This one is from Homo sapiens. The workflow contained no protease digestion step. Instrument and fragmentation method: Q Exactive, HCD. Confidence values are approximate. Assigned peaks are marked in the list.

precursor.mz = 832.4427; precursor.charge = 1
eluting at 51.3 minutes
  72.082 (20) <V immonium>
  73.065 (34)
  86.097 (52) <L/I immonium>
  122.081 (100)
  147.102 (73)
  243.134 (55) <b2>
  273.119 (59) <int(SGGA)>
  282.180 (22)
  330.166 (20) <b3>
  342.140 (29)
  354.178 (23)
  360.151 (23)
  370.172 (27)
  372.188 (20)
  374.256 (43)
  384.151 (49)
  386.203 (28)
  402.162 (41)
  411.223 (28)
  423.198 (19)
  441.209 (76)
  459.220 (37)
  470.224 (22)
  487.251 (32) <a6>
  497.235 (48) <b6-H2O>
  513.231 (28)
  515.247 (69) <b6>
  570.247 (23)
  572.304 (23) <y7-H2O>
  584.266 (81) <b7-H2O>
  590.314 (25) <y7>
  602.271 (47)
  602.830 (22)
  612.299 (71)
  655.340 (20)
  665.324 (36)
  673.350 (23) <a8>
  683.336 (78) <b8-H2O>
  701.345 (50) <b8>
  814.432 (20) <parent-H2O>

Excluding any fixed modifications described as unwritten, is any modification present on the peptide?
The answer is no.

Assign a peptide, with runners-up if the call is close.
LESGGASVI, secure, 99%